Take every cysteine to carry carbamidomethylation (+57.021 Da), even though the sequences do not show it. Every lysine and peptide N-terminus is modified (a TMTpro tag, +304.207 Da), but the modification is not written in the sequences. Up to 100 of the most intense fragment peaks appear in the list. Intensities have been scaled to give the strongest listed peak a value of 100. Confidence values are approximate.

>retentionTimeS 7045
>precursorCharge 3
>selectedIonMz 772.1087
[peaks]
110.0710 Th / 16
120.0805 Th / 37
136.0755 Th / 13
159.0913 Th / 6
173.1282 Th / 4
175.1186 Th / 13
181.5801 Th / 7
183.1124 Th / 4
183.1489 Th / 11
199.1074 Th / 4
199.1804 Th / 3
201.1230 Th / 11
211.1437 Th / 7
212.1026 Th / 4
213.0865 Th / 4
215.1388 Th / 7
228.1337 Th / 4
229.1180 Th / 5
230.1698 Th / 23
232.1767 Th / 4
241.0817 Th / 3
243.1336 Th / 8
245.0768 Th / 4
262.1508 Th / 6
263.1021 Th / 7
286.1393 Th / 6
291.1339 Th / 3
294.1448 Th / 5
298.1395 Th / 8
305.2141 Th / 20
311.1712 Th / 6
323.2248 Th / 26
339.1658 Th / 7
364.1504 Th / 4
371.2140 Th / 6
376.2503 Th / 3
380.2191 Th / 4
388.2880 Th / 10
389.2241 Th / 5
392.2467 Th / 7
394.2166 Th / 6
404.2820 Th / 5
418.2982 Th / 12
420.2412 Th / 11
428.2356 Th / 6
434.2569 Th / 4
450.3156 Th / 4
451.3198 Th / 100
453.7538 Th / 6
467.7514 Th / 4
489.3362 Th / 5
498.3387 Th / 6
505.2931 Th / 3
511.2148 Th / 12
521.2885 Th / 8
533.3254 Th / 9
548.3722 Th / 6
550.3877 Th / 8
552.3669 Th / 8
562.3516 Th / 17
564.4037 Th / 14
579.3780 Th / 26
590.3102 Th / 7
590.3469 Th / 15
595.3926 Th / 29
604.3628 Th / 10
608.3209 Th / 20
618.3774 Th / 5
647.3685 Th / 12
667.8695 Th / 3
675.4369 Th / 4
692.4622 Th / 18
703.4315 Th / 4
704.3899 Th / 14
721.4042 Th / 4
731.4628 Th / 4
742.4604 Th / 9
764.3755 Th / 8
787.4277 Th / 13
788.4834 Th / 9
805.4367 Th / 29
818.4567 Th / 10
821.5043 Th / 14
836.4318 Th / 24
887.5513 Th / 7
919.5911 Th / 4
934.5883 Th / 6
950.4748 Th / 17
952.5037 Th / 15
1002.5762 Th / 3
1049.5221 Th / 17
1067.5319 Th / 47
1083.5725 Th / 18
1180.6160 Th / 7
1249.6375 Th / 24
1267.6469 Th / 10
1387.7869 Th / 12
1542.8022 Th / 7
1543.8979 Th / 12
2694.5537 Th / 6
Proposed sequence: DLGGGTFDISILEIQK
ID confidence: 0.99
Formula: C92[13C]14H174N20[15N]4O32
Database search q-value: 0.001
Species: Mus musculus
Cleavage: one end was not made by the enzyme
Order not fixed by the main ion series: none
Peak annotations:
- 120.0805: imm F
- 173.1282: internal-IS-CO
- 183.1124: internal-IS-H2O
- 201.1230: internal-IS
- 215.1388: internal-LE-CO
- 228.1337: internal-LGG
- 229.1180: internal-DI
- 243.1336: internal-LE
- 263.1021: internal-FD
- 305.2141: intact tag
- 364.1504: internal-TFD
- 392.2467: a1
- 420.2412: b1
- 451.3198: y1
- 533.3254: b2
- 562.3516: a3
- 579.3780: y2
- 590.3469: b3
- 647.3685: b4
- 675.4369: y3-NH3
- 692.4622: y3
- 704.3899: b5
- 787.4277: b6-H2O
- 805.4367: b6
- 821.5043: y4
- 934.5883: y5
- 952.5037: b7
- 1049.5221: b8-H2O
- 1067.5319: b8
- 1180.6160: b9
- 1249.6375: b10-H2O
- 1267.6469: b10

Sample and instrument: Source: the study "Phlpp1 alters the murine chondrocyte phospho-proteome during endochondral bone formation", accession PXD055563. The sample material stems from Mus musculus. Recorded for this sample: material: chondrocytes; extract: total protein (unenriched); fraction: 07. Proteins were subjected to digestion with trypsin. MS instrument: Orbitrap Fusion Lumos.